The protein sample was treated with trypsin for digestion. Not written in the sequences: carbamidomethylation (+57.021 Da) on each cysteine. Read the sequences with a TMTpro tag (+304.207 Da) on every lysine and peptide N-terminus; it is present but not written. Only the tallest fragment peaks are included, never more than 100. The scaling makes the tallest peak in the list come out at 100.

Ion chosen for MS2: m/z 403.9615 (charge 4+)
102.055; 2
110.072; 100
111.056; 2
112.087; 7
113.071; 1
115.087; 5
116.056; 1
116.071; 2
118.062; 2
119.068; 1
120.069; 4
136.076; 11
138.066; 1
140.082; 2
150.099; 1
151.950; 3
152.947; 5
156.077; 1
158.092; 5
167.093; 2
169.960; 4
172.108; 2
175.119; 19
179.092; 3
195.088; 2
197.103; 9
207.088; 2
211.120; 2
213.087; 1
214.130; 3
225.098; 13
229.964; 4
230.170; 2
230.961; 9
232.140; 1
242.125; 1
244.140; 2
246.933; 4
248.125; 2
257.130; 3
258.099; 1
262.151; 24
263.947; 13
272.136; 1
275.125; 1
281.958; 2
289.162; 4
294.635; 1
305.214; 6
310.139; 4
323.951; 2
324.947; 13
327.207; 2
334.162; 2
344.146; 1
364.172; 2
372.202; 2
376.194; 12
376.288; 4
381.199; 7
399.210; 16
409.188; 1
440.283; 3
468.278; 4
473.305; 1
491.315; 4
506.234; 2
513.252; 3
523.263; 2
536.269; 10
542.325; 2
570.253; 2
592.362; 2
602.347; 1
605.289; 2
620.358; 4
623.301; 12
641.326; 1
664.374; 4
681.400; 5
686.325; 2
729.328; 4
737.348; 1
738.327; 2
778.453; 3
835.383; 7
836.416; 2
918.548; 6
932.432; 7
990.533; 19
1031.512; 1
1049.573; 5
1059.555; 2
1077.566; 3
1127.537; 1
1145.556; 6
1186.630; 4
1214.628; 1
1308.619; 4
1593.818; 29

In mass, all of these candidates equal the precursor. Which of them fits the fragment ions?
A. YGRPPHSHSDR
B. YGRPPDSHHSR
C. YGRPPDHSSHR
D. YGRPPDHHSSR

B

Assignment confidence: 99%
Peak identities: 110.07 imm(H), 112.09 imm(R-NH3), 136.08 imm(Y), 158.09 y1-NH3, 175.12 y1, 197.10 internal-SH-CO, 207.09 internal-SH-H2O, 213.09 internal-PD, 214.13 internal-GR, 225.10 internal-SH, 244.14 y2-H2O, 262.15 y2, 275.13 internal-HH, 305.21 cleaved tag, 310.14 internal-PPD, 381.20 y3-H2O, 399.21 y3, 409.19 y7-H2O^2+, 440.28 a1, 468.28 b1, 536.27 y4, 605.29 y5-H2O, 623.30 y5, 664.37 b3-NH3, 681.40 b3, 738.33 y6, 778.45 b4, 835.38 y7, 932.43 y8, 990.53 b6, 1049.57 a7, 1059.56 b7-H2O, 1077.57 b7, 1127.54 y10-H2O, 1145.56 y10, 1186.63 a8, 1214.63 b8